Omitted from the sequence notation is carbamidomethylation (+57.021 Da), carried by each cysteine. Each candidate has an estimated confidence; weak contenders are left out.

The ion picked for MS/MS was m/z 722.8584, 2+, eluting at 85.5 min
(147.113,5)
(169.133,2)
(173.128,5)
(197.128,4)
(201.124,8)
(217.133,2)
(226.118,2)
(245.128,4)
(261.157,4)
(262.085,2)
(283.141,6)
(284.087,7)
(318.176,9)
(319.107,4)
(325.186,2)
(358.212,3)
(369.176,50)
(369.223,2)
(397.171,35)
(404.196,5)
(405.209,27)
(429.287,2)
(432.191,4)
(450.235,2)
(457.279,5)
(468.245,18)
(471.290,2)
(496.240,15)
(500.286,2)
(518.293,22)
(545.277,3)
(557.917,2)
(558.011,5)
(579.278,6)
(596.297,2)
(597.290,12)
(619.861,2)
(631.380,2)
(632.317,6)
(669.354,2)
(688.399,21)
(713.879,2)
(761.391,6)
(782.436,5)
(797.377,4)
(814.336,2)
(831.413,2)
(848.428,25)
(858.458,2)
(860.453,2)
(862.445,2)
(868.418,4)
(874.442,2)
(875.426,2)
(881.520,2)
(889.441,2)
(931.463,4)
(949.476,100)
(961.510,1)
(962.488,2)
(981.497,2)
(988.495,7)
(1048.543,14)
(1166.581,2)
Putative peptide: [Gln->pyro-Glu]-QGDLVTCGILSGNK [0.99]
PTMs: cyclisation to pyroglutamate on the N-terminus | Elemental formula: C60H101N17O22S | Theoretical neutral mass: 1443.7028 Da | Matched intensity: 78% | Protein: Iron-responsive element-binding protein 2 (IREB2, P48200) | Taxon: Homo sapiens | Observed mass: 1443.702 Da | Order not fixed by the main ion series: Q1-D3
Peaks accounted for: 949.48 = y9, 369.18 = a4, 397.17 = b4, 405.21 = y4, 848.43 = y8, 518.29 = y5, 688.40 = y7, 468.25 = a5, 496.24 = b5, 1048.54 = y10, 597.29 = b6, 318.18 = y3, 201.12 = int(VT), 284.09 = b3, 579.28 = b6-H2O, 147.11 = y1, 173.13 = int(VT-CO), 931.46 = y9-H2O, 319.11 = int(TCG), 261.16 = y2, 432.19 = int(TCGI), 814.34 = b8, 500.29 = y5-H2O, 631.38 = y6, 262.09 = int(TC)

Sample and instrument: The origin of the sample is Homo sapiens. Recorded for this sample: strain: NB4; material: cells; medium: RPMI-1640; method: label-free nanoLC-MS/MS, Q Exactive, Top10 HCD. Digestion of the proteins employed trypsin. Fragmented by HCD.